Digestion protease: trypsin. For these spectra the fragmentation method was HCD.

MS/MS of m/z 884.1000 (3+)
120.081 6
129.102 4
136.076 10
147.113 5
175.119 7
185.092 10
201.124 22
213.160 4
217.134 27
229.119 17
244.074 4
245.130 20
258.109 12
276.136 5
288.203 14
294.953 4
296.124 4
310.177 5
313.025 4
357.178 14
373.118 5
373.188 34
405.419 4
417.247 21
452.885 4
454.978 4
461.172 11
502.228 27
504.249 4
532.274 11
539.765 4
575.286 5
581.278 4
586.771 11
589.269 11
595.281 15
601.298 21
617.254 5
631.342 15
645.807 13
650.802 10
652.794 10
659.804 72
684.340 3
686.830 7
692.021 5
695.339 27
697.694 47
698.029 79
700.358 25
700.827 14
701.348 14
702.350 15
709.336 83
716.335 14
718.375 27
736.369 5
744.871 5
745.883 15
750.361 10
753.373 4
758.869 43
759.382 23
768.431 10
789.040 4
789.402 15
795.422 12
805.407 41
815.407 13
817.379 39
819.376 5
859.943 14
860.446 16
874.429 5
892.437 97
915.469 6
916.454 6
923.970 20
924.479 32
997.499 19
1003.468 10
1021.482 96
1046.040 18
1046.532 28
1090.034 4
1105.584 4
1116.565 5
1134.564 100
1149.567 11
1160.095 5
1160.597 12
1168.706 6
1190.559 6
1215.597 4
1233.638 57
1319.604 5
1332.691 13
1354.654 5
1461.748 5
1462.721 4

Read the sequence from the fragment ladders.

From precursor m/z 884.1000 and charge 3+, the neutral mass comes to 2649.278 Da.

y ions: C-terminus first, starting mass water plus a proton (19.018):
y1 175.119: +156.101 = R
y2 288.203: +113.084 = L/I
y3 417.247: +129.044 = E
y4 532.274: +115.027 = D
y5 631.342: +99.068 = V
y6 718.375: +87.033 = S
y7 805.407: +87.032 = S
y8 892.437: +87.030 = S
y9 1021.482: +129.045 = E
y10 1134.564: +113.082 = L/I
y11 1233.638: +99.074 = V
y12 1332.691: +99.053 = V
y13 1461.748: +129.057 = E
The last y ion falls 1188.54 short of MH+, which corresponds to residues not identified by this step

b-ion ladder, read starting at the N-terminus, from a single proton (1.007):
b2 185.092: +184.085 = a gap consistent with P + S
b4 461.172: +276.080 = a gap consistent with E + M(+15.99)
b5 589.269: +128.097 = K
b6 702.350: +113.081 = L/I
b7 817.379: +115.029 = D

Given the precursor mass, the b ion at 817.379 and the y ion at 1461.748 break bonds that are 372.17 apart: maybe W + W

So far the sequence reads [gap 184.085][gap 276.080]KLD[gap 372.17]EVVLESSSVDELR, with masses in place of the unread parts. L is written for L/I.

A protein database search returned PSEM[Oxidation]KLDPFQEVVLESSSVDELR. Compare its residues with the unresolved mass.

184.085: PS, 184.085 by calculation
276.080: EM[Oxidation], 276.078 by calculation
372.17: PFQ, 372.180 by calculation
The whole peptide comes to 2649.284 Da, against 2649.278 measured.

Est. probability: 0.99
Peaks accounted for:
mz,ion
120.081,immonium F
175.119,y1+
185.092,b2+
201.124,int(LD-CO)
213.160,int(VL)
217.134,int(PF-CO)
229.119,int(LD)
245.130,int(PF)
258.109,int(QE)
276.136,int(M[Oxidation]K)
288.203,y2+
296.124,b3-H2O+
357.178,int(QEV)
373.188,int(PFQ)
417.247,y3+
461.172,b4+
502.228,int(PFQE)
504.249,int(M[Oxidation]KLD)
532.274,y4+
586.771,b10-NH3++
589.269,b5+
595.281,b10++
601.298,int(PFQEV)
631.342,y5+
650.802,b11-H2O++
659.804,b11++
684.340,b6-H2O+
700.358,y6-H2O+
700.827,b12-NH3++
701.348,y6-NH3+
702.350,b6+
709.336,b12++
718.375,y6+
750.361,b13-NH3++
758.869,b13++
805.407,y7+
815.407,b14++
817.379,b7+
859.943,y15-H2O++
860.446,y15-H2O++ iso1
874.429,y8-H2O+
892.437,y8+
997.499,b9-CH4SO+
1003.468,y9-H2O+
1021.482,y9+
1116.565,y10-H2O+
1134.564,y10+
1160.095,y20-H2O++
1160.597,y20-H2O++ iso1
1233.638,y11+
1332.691,y12+
1461.748,y13+